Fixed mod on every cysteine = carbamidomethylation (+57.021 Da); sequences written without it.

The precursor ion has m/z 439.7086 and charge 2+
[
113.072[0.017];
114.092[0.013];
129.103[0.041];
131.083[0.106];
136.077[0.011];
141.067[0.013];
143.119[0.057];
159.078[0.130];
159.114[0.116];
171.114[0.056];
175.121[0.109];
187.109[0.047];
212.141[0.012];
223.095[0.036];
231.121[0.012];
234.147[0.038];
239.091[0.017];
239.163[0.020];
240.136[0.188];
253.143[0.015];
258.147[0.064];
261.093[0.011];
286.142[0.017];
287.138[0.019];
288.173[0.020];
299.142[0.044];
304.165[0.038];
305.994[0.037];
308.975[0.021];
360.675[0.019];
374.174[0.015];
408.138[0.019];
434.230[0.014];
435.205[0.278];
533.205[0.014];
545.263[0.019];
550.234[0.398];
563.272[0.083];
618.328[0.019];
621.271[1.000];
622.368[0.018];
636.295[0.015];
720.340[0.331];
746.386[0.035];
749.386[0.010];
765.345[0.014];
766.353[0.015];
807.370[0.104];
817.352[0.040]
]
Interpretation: ASVADMER
Probability: 99%
PTMs: none; Monoisotopic mass: 877.3964 Da; Mass error: +7.1 ppm; Protein: Protein Mis18-alpha (MIS18A, Q9NYP9); Residues: 59-66; Species: Homo sapiens; Precursor neutral mass: 877.403 Da; Residues whose order the peaks leave open: none
Annotation: 621.271: y5 | 550.234: y4 | 720.340: y6 | 435.205: y3 | 240.136: b3-H2O | 159.078: b2 | 159.114: internal SV-CO | 175.121: y1 | 131.083: a2 | 807.370: y7 | 258.147: b3 | 143.119: internal VA-CO | 171.114: internal VA | 187.109: internal SV | 304.165: y2 | 287.138: y2-NH3 | 360.675: y6++ | 286.142: internal VAD | 533.205: y4-NH3 | 141.067: b2-H2O | 261.093: internal ME

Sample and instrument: This one is from Homo sapiens. Dissociation method: HCD.